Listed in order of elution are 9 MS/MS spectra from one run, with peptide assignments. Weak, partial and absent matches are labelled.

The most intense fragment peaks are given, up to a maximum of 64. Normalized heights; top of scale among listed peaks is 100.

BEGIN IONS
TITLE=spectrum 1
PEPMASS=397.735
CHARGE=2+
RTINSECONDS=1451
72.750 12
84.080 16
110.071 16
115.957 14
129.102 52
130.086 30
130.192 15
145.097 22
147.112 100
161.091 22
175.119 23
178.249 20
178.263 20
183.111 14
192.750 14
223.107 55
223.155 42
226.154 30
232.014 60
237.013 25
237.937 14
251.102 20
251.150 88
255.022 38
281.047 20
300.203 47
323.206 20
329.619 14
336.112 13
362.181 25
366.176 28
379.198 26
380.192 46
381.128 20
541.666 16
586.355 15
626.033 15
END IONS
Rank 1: unidentified
Precursor neutral mass: 793.455 Da

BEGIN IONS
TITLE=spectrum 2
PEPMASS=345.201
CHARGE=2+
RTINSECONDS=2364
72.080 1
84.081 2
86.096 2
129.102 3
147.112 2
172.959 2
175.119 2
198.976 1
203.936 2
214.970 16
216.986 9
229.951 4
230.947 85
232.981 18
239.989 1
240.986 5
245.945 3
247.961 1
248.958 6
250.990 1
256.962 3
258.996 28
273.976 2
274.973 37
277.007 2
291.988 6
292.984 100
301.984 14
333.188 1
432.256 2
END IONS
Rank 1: GTVVTGR, possible, 45%
Precursor neutral mass: 688.387 Da
Interpreted peaks: {"y1": 175.12, "y4": 432.26, "imm V": 72.08, "y3": 333.19}

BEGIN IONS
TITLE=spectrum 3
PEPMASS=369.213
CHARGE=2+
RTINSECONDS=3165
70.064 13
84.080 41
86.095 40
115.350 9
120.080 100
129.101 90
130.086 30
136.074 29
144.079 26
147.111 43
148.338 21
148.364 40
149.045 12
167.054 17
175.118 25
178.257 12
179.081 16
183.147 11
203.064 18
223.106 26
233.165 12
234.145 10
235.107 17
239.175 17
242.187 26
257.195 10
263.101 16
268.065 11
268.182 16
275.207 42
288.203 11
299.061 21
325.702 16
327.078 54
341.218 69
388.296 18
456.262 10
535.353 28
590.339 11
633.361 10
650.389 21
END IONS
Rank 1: not identified
Precursor neutral mass: 736.411 Da

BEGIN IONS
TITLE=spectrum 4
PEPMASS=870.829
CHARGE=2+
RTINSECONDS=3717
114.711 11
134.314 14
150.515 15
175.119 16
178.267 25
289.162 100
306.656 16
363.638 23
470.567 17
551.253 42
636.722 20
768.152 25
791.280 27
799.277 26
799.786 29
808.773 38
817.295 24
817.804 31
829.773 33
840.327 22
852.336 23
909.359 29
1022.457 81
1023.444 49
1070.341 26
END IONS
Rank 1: no peptide assigned
Precursor neutral mass: 1739.643 Da

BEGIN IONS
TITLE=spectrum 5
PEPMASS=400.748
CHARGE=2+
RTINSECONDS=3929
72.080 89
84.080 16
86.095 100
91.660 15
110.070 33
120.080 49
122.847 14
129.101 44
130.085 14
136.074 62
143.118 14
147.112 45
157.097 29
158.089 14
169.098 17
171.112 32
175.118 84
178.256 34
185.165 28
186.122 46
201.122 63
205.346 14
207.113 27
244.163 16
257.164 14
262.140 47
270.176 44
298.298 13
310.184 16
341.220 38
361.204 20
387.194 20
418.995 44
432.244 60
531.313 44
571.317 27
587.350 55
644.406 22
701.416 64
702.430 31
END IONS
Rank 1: VGLVAVDK, probable, 95%
Intensity explained: 50%; Precursor neutral mass: 799.481 Da
Interpreted peaks: {"imm L/I": 86.10, "imm V": 72.08, "y7": 701.42, "y4": 432.24, "y2": 262.14, "y1": 147.11, "y5": 531.31, "a2": 129.10, "b3": 270.18, "internal GLVA": 341.22, "internal GL": 171.11, "b2": 157.10, "y6": 644.41, "y3": 361.20, "imm K-NH3": 84.08, "y1-NH3": 130.09, "internal GL-CO": 143.12}

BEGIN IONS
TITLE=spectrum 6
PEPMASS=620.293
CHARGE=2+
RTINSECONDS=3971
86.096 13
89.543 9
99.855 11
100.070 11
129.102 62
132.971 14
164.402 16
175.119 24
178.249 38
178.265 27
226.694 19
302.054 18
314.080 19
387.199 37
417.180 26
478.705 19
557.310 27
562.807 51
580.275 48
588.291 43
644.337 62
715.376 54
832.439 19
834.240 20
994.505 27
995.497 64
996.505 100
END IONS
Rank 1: none found
Precursor neutral mass: 1238.571 Da

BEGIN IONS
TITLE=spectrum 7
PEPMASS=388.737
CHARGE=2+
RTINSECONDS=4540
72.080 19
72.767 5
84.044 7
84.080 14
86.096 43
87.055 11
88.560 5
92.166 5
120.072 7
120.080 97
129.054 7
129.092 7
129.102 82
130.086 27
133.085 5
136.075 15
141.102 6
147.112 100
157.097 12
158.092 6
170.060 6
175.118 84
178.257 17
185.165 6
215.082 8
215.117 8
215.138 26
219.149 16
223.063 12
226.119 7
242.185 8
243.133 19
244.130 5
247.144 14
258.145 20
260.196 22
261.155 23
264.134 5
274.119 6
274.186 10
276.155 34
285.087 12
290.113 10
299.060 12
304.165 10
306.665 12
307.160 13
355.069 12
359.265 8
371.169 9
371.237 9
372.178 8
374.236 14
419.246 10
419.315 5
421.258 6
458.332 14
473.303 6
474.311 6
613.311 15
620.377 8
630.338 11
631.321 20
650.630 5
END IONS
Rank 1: GVFVLNK, likely, 70%
Precursor neutral mass: 775.459 Da
Interpreted peaks: {"y1": 147.11, "imm F": 120.08, "a2": 129.10, "imm L/I": 86.10, "y1-NH3": 130.09, "y2": 261.16, "imm V": 72.08, "internal VF-CO": 219.15, "imm K-NH3": 84.08, "internal VF": 247.14, "y3": 374.24, "b2": 157.10, "imm N": 87.06, "b3": 304.17, "y5": 620.38, "y4": 473.30, "y2-NH3": 244.13}

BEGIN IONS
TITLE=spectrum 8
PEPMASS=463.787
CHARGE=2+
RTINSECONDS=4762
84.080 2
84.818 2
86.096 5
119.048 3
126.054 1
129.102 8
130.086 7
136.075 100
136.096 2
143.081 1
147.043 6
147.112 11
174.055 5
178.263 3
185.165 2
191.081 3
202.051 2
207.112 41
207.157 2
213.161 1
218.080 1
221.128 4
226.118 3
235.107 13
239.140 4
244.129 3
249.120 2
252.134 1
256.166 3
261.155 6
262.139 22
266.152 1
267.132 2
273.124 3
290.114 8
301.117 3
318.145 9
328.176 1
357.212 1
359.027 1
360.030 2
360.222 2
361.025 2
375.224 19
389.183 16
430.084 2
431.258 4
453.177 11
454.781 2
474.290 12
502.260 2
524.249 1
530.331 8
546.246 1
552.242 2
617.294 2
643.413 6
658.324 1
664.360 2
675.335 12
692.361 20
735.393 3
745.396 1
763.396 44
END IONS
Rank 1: unknown
Precursor neutral mass: 925.559 Da

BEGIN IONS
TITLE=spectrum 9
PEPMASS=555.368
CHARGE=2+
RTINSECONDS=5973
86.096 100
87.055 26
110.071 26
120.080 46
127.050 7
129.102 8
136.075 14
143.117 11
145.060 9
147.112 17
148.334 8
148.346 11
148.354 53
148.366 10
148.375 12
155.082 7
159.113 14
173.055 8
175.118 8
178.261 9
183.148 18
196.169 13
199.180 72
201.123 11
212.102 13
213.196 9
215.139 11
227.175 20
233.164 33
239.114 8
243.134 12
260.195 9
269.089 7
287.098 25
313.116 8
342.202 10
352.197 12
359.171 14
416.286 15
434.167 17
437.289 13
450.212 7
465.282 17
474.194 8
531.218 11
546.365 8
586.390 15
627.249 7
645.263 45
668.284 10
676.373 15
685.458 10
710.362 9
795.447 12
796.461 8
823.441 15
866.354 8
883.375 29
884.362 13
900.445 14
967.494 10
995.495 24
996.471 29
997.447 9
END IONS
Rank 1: unassigned
Precursor neutral mass: 1108.721 Da

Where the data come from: Yeast (Saccharomyces cerevisiae) strains expressing HA-tagged Tom40 or a Tom40-18 variant were compared with a pdr5-deletion strain carrying the empty p426-ADH vector, four replicates each. The design likely probes proteins associated with the mitochondrial outer membrane translocase Tom40. Sample conditions: organism: Saccharomyces cerevisiae. The digesting enzyme was trypsin. Peptides were fragmented with HCD.